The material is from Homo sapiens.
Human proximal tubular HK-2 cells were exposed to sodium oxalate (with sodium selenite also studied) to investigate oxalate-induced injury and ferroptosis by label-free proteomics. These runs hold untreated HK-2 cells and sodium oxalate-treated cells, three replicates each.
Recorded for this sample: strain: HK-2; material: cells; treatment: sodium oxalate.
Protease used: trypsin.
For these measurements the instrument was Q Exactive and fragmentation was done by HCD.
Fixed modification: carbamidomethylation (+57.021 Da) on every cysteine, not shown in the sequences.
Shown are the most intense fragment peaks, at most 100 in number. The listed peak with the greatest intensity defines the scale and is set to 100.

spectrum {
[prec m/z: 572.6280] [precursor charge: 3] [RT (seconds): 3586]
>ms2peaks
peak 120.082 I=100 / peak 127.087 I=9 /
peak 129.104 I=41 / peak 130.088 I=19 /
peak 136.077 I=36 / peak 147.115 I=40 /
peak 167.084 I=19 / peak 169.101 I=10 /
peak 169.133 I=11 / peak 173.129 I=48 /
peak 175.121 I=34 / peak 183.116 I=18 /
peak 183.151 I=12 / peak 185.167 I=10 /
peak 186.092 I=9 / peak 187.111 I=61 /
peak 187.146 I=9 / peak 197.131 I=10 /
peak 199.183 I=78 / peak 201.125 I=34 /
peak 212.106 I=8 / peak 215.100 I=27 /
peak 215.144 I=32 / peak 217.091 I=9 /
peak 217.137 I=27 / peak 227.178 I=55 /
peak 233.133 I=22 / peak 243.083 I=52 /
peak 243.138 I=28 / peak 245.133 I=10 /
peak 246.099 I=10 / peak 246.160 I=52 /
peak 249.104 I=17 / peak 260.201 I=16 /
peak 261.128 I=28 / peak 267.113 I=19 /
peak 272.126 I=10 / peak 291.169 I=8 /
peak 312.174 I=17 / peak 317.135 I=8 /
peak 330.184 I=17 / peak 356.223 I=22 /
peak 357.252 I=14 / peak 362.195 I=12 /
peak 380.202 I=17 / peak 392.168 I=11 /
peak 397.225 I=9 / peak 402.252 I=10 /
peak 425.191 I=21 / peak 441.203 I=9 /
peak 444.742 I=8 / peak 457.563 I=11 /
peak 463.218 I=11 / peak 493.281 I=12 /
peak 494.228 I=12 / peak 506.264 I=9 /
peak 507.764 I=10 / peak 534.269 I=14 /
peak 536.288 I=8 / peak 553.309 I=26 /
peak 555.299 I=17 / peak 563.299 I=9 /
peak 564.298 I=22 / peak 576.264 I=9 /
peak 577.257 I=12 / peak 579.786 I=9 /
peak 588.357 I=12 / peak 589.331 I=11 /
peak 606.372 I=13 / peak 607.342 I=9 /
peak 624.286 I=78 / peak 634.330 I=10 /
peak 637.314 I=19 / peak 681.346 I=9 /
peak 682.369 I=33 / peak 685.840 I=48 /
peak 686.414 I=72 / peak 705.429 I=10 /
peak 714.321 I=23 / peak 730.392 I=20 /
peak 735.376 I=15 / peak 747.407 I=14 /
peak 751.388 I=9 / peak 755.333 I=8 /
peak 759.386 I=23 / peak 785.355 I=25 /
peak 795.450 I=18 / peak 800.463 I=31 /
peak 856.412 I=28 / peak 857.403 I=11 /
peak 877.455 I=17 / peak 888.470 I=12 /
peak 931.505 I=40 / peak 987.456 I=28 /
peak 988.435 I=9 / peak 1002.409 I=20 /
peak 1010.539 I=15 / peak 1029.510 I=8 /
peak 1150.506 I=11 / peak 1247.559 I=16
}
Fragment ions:
- y1 +R, 175.12
- y2 +A, 246.16
- y5 +ESD, 577.26
- y6 +H, 714.32
- y7 +A, 785.36
- y8 +A, 856.41
- y9 +M, 987.46
- y9^2, 494.23
- y10 +Y, 1150.51
- y11 +P, 1247.56
- y11^2, 624.29
- b2 +LL, 227.18
- b3 +E, 356.22
- b8, 931.51
- a2, 199.18
- int. PYM, 392.17
- immonium Y, 136.08
Suggested sequence: LLEIPYMAAHESDAR
Match confidence: 0.99
Could also be: none
Mods: none
Formula: C75H118N20O24S
Intensity explained: 26%
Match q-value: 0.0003
Precursor neutral mass: 1714.862 Da
Cleavage: one end was not made by the enzyme
Stretches of unproven order: E11-D13